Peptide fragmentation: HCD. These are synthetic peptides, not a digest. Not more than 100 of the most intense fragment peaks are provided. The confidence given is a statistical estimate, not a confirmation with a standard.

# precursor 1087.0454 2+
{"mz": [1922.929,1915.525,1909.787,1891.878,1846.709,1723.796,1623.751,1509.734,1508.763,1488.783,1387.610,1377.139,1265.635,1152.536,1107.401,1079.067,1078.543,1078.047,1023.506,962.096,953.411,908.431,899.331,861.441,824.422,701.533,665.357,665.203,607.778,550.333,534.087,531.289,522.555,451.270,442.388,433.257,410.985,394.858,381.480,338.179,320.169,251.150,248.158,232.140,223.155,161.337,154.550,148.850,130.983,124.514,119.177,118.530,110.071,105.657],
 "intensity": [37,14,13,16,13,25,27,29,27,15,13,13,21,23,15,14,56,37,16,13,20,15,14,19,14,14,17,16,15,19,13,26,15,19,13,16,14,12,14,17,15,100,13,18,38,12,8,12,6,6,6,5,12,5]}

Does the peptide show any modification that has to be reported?
No.

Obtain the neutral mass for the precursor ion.
In daltons, 2172.076, from (m/z − 1.00728) × 2.

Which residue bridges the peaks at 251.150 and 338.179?
The gap amounts to 87.029; the matching residue is serine (S) at residue mass 87.032.

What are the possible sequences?
HLSIVDQDLEYLSEGLEGR (99%)

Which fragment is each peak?
110.071 imm. H, 223.155 a2, 232.140 y2, 251.150 b2, 320.169 b3-H2O, 338.179 b3, 433.257 b4-H2O, 451.270 b4, 531.289 y5, 550.333 b5, 665.357 b6, 908.431 b8, 1023.506 y9, 1078.047 p-H2O^2, 1078.543 p-NH3^2, 1152.536 y10, 1265.635 y11, 1623.751 y14, 1922.929 y17

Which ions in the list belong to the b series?
b2, b3, b4, b5, b6 and b8.

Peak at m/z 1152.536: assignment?
For m/z 1152.536, the assignment is y10: the last 10 residues (EYLSEGLEGR), charge 1+.

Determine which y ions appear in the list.
y2, y5, y9, y10, y11, y14 and y17.